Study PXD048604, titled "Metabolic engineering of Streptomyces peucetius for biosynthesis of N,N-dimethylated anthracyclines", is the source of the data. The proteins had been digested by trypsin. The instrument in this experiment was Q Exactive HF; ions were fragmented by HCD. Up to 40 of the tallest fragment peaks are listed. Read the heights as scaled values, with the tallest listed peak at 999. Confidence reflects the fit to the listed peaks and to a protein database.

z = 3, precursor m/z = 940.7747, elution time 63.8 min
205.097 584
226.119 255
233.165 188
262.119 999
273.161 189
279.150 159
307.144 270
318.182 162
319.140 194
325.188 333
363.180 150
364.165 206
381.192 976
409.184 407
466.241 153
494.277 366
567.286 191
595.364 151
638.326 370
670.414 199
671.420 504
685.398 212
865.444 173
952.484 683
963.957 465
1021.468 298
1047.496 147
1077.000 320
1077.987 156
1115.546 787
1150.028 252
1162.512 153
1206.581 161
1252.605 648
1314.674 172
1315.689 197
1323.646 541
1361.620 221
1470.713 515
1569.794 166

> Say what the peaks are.
y4 at 466.241, y5 at 567.286, y6 at 638.326, y8 at 865.444, y9 at 952.484, y10 at 1115.546, y11 at 1252.605, y12 at 1323.646, y13 at 1470.713, y14 at 1569.794, y19++ at 963.957, y20++ at 1021.468, y22++ at 1150.028, b2 at 205.097, b3 at 262.119, b4 at 409.184, a4 at 381.192, int. GFI at 318.182

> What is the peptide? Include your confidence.
* GFGFIEQDGGGADVFAHYSNIATSGFR [99%]

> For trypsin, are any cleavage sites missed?
None.

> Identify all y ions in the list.
y4, y5, y6, y8, y9, y10, y11, y12, y13, y14, y19, y20 and y22.

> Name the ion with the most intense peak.
m/z 262.119: b3, the first 3 residues (GFG), charge 1+.

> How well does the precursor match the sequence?
The m/z should be 940.7719 in theory, so the error is +2.9 ppm.